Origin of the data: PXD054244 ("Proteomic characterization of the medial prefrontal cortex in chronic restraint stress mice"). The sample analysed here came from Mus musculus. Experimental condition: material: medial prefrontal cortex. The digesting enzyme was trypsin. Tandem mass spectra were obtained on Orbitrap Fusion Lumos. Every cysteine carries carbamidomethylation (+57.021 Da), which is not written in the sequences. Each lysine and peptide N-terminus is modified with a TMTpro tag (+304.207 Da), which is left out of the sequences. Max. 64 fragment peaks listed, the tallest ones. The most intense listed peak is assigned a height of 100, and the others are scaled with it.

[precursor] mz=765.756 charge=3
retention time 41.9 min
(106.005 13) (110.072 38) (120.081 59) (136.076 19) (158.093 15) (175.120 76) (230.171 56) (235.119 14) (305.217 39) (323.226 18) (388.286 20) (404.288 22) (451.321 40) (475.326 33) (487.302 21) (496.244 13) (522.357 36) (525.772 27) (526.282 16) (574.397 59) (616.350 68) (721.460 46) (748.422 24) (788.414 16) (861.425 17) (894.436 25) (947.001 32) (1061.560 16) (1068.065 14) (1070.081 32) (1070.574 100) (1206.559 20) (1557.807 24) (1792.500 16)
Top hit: VAVFPVGVGDRYDEAQLR (0.99)
Modified residues: only the fixed ones | Calculated mass: 2294.2344 Da | Share of listed intensity explained: 48% | Cleavages seen: 9 of 17 | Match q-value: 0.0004 | From protein: von Willebrand factor (Vwf, Q8CIZ8) | Organism: Mus musculus
Peak labels: y1 +R (175.120); y4 +AQL (487.302); y5 +E (616.350); y7 +YD (894.436); y8^2 +R (525.772); y15^2 (861.425); b1 +V (404.288); b2 +A (475.326); b3 +V (574.397); b4 +F (721.460); y1-NH3 (158.093); imm F (120.081); imm Y (136.076); intact tag (305.217)